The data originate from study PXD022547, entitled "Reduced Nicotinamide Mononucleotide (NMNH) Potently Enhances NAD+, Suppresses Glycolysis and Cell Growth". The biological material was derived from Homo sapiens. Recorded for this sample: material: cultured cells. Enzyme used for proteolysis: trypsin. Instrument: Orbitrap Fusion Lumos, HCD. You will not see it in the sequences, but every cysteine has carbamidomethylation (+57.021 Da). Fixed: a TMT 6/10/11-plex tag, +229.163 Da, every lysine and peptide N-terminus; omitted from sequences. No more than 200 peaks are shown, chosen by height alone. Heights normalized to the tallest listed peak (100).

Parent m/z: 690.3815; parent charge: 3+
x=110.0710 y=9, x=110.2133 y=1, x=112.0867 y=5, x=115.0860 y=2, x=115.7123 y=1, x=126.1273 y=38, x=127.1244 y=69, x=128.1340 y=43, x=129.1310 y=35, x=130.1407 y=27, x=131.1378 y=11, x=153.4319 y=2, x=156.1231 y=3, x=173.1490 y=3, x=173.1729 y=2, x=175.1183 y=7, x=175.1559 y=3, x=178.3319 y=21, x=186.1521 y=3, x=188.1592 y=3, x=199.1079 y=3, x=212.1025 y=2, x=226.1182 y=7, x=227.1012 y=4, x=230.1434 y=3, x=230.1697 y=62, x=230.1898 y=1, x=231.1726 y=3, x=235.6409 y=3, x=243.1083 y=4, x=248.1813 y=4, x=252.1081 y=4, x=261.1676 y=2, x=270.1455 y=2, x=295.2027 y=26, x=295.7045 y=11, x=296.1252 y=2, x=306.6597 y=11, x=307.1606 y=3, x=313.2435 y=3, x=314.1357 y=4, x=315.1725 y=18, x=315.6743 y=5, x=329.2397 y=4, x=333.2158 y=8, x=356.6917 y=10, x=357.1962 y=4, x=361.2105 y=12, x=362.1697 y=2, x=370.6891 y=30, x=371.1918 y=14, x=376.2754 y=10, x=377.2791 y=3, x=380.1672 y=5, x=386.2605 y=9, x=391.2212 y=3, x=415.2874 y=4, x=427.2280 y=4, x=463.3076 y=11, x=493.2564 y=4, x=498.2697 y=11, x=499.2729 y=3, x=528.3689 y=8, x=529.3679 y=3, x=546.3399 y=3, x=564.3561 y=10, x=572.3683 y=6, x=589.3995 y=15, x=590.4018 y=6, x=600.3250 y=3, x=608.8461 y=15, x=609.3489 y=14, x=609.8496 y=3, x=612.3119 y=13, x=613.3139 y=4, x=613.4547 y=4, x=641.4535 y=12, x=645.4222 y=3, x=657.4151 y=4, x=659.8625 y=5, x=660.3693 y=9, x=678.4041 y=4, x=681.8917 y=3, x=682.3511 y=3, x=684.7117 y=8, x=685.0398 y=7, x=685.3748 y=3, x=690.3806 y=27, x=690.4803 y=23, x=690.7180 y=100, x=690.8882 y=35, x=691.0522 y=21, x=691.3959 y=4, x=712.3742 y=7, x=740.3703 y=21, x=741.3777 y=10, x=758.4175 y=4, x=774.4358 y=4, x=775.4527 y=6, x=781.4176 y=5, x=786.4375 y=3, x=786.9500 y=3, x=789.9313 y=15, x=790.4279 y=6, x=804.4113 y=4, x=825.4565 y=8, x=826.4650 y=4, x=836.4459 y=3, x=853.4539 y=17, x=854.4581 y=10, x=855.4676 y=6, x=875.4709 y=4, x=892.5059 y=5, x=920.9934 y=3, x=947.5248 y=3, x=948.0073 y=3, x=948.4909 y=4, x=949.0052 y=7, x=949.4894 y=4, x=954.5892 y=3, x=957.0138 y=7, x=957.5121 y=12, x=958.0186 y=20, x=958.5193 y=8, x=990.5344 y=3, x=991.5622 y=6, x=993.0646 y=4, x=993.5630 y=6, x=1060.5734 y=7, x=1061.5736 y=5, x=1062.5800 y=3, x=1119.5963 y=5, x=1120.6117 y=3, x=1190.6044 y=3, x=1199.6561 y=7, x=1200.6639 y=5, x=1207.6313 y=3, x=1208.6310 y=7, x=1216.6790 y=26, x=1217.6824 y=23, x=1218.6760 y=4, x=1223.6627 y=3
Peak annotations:
* 175.1183 = y1 +R
* 589.3995 = y3 +GK
* 295.2027 = y3++
* 892.5059 = y6 +TSD
* 1216.6790 = y9 +PQV
* 608.8461 = y9++
* 786.4375 = y12++ +NQI
* 361.2105 = b1 +M
* 498.2697 = b2 +H
* 612.3119 = b3 +N
* 306.6597 = b3++
* 740.3703 = b4 +Q
* 370.6891 = b4++
* 853.4539 = b5 +I
* 427.2280 = b5++
* 948.0073 = b13++
* 572.3683 = y3-NH3
* 774.4358 = y5-NH3
* 875.4709 = y6-NH3
* 1199.6561 = y9-NH3
* 333.2158 = a1
* 712.3742 = a4
* 825.4565 = a5
* 684.7117 = precursor-NH3+++
* 690.3806 = precursor+++
* 380.1672 = int. HNQ
* 110.0710 = immonium H
* 112.0867 = immonium R-NH3
* 230.1697 = tag ion
* 126.1273 = tag reporter
* 127.1244 = tag reporter
* 128.1340 = tag reporter
* 129.1310 = tag reporter
* 130.1407 = tag reporter
* 131.1378 = tag reporter
* 231.1726 = tag ion 13C
* 295.7045 = y3++ 13C
* 307.1606 = b3++ 13C
* 371.1918 = b4++ 13C
* 499.2729 = b2 13C
* 590.4018 = y3 13C
* 609.3489 = y9++ 13C
* 609.8496 = y9++ 13C2
* 613.3139 = b3 13C
* 685.0398 = precursor-NH3+++ 13C
* 685.3748 = precursor-NH3+++ 13C2
* 741.3777 = b4 13C
* 826.4650 = a5 13C
* 854.4581 = b5 13C
* 855.4676 = b5 13C2
* 1200.6639 = y9-NH3 13C
* 1217.6824 = y9 13C
* 1218.6760 = y9 13C2
Top candidate: MHNQIPQVTSDGKR (confident)
PTMs: only the fixed ones | Chemical formula: C82[13C]8H151N25[15N]2O26S | Calculated mass: 2068.1253 Da | Precursor error: -1.3 ppm | Bond coverage: 8 of 13 | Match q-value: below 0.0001 | Order not fixed by the main ion series: P6-V8, T9-D11, G12-K13